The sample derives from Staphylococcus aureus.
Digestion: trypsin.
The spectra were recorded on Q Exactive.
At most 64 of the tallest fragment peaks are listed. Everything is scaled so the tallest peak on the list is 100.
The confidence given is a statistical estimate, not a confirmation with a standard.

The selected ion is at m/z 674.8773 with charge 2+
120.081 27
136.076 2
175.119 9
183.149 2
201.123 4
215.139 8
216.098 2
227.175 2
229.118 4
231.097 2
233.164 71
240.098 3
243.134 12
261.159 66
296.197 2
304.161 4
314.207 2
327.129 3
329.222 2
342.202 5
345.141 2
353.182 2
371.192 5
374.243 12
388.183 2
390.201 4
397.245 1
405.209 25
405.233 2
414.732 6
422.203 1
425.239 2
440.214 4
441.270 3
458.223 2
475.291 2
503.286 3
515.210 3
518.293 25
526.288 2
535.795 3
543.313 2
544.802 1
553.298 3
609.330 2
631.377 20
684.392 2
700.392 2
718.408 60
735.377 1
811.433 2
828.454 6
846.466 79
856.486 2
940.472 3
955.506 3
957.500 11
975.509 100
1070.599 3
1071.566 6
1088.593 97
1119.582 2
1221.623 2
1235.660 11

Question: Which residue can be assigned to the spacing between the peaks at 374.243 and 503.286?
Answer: Measured gap 129.043 versus residue mass 129.043: a match to glutamate (E).

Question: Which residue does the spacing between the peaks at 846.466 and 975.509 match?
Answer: The distance between the peaks is 129.043, which fits the residue mass of glutamate (E), 129.043.

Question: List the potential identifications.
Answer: LFLEQSLITER 0.99

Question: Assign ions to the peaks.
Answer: 120.081 [imm F]; 175.119 [y1]; 201.123 [int(SL)]; 215.139 [int(IT)]; 216.098 [int(QS)]; 227.175 [int(LI)]; 231.097 [int(TE)]; 233.164 [a2]; 243.134 [int(LE)]; 261.159 [b2]; 296.197 [int(SLI-H2O)]; 304.161 [y2]; 314.207 [int(SLI)]; 327.129 [int(EQS-H2O)]; 345.141 [int(EQS)]; 353.182 [int(LEQ-H2O)]; 371.192 [int(LEQ)]; 374.243 [b3]; 388.183 [y3-NH3]; 390.201 [int(FLE)]; 405.209 [y3]; 414.732 [y7-H2O^2+]; 458.223 [int(LEQS)]; 475.291 [a4]; 503.286 [b4]; 518.293 [y4]; 535.795 [y9-H2O^2+]; 544.802 [y9^2+]; 609.330 [y10-H2O^2+]; 631.377 [y5]; 700.392 [y6-H2O]; 718.408 [y6]; 828.454 [y7-H2O]; 846.466 [y7]; 957.500 [y8-H2O]; 975.509 [y8]; 1071.566 [y9-NH3]; 1088.593 [y9]; 1235.660 [y10]